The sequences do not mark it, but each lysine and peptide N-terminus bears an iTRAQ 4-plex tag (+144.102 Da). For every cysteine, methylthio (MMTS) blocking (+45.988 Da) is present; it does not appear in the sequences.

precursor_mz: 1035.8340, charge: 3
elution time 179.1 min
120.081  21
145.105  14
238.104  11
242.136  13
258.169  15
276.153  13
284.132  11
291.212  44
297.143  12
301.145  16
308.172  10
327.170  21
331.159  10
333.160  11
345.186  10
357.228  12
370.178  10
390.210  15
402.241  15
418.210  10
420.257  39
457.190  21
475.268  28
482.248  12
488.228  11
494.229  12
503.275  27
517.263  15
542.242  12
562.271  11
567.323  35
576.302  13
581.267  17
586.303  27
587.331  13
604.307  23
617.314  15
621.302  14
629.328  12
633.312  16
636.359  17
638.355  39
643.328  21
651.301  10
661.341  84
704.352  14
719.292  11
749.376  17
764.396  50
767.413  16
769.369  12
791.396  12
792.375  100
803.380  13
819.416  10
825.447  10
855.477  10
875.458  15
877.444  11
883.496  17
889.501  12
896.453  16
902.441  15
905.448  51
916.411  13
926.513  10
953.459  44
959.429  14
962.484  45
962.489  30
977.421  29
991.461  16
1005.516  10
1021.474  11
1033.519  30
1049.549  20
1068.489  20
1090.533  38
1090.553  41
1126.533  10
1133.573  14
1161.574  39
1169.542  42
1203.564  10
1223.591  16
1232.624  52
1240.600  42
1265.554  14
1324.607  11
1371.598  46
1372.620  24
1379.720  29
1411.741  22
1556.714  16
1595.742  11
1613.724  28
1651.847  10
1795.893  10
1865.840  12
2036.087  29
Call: M[Oxidation]GGLTGM[Oxidation]LGAGAAFLGGQVATDGEEAFEK
Est. probability: 90%
Modified residues: oxidation on M1 and oxidation on M7
Formula: C128[13C]6H213N33[15N]2O45S2
Theoretical neutral mass: 3104.5038 Da
Precursor mass error: -7.6 ppm
Matched intensity: 18%
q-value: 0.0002
Observed mass: 3104.480 Da
Peak identities:
mz,ion
291.212,y1
420.257,y2
567.323,y3
638.355,y4
767.413,y5
896.453,y6
953.459,y7
1068.489,y8
1169.542,y9
1240.600,y10
402.241,y2-H2O
331.159,b2-H2O
120.081,imm(F)

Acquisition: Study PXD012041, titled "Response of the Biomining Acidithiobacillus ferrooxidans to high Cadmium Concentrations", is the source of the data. Sample: Acidithiobacillus ferrooxidans ATCC 53993. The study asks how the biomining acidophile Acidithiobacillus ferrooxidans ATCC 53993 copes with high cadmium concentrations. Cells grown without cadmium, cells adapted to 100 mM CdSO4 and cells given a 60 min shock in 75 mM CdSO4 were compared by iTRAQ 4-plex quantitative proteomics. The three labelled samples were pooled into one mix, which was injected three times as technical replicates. Experimental condition: strain: ATCC 53993; material: cells; itraq mix: control (114), adapted to 100 mM CdSO4 (115), 60 min shock in 75 mM CdSO4 (116). The proteins were cleaved with trypsin. Acquired on TripleTOF 5600.